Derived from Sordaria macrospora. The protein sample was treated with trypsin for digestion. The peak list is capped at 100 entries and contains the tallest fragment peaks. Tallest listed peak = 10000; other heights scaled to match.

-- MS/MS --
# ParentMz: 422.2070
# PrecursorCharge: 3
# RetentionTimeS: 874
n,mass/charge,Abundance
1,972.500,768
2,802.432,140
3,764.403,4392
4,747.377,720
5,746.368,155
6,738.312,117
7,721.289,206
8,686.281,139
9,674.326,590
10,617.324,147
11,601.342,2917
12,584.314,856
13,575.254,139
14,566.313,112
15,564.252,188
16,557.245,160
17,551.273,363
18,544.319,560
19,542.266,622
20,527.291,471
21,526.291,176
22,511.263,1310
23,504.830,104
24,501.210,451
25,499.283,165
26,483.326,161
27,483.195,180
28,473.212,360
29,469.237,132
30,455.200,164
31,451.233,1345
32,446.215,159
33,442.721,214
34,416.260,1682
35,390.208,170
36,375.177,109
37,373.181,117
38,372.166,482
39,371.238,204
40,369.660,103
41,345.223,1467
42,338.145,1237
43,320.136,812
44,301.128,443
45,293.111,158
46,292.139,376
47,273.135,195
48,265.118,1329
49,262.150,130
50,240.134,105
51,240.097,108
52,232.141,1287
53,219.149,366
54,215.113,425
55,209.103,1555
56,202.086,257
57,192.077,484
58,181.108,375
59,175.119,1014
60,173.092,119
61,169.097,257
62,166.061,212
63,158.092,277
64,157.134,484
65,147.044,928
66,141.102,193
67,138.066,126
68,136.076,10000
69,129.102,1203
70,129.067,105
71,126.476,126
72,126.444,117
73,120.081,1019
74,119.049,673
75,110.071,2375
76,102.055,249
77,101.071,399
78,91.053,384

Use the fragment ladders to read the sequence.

The precursor's neutral mass is 1263.599 Da, given m/z 422.2070 and charge 3+.

In the y series, reading runs from the C-terminus and begins at water plus a proton (19.018):
y1 175.119: +156.101 = R
y2 232.141: +57.022 = G
y3 345.223: +113.082 = L/I
y4 416.260: +71.037 = A
y5 544.319: +128.059 = Q
y6 601.342: +57.023 = G
y7 764.403: +163.061 = Y
y9 972.500: +208.097 = possibly A + H
Difference between MH+ and the last y ion: 292.11 = possibly E + Y

For the b series, read from the N-terminus and start from a proton (1.007):
b2 293.111: +292.104 = possibly E + Y
b4 501.210: +208.099 = possibly A + H
b6 721.289: +220.079 = possibly G + Y

That gives [292.104][208.099]YGQALGR; these steps do not settle the rest. I and L are not distinguished.

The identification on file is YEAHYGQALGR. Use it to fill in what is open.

The gap of 292.104 is YE, calculated 292.106.
The gap of 208.099 is AH, calculated 208.096.
Whole peptide: calculated 1263.600 Da, measured 1263.599.

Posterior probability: 0.99
Annotation: y1 +R (175.12) | y2 +G (232.14) | y3 +L (345.22) | y4 +A (416.26) | y5 +Q (544.32) | y6 +G (601.34) | y7 +Y (764.40) | y8^2 +H (451.23) | y9 +A (972.50) | y10^2 +E (551.27) | b2 +YE (293.11) | b4 +AH (501.21) | b6 +YG (721.29) | y1-NH3 (158.09) | y2-NH3 (215.11) | y5-NH3 (527.29) | y6-NH3 (584.31) | y7-NH3 (747.38) | y8-NH3^2 (442.72) | y10-H2O^2 (542.27) | b4-H2O (483.20) | a2 (265.12) | a4 (473.21) | int(AH-CO) (181.11) | int(AH) (209.10) | int(HY-CO) (273.14) | int(HY) (301.13) | int(EAH-H2O) (320.14) | int(EAH) (338.15) | int(AHY) (372.17) | imm Q (101.07) | imm E (102.06) | imm H (110.07) | imm Y (136.08)